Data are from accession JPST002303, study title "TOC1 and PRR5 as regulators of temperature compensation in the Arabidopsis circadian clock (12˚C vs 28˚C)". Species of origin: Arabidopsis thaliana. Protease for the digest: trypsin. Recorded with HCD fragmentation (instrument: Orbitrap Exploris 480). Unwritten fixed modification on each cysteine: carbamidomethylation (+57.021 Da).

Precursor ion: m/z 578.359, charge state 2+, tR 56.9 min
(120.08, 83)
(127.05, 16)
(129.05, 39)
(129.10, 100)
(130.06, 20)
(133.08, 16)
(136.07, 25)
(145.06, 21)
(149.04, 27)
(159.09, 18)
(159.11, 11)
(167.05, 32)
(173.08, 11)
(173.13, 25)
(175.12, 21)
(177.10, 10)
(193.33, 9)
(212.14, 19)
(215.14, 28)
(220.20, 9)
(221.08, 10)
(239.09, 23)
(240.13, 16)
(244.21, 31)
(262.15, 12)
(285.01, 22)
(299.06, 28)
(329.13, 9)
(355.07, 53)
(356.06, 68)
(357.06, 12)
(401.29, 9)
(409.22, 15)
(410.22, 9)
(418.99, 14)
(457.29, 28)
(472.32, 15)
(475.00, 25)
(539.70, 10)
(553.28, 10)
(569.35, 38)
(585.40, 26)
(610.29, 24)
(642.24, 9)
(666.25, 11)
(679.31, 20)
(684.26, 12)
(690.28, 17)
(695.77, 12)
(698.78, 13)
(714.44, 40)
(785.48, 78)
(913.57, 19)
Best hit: ELKAELALLR
Certainty: 0.99
Mods: none; Elemental formula: C52H94N14O15; Monoisotopic mass: 1154.7023 Da; Explained intensity: 24%; Residues whose order the peaks leave open: E1-L2
Interpreted peaks:
175.12,y1
215.14,a2
401.29,y3
457.29,y8^2
472.32,y4
569.35,precursor-H2O^2
585.40,y5
714.44,y6
785.48,y7
913.57,y8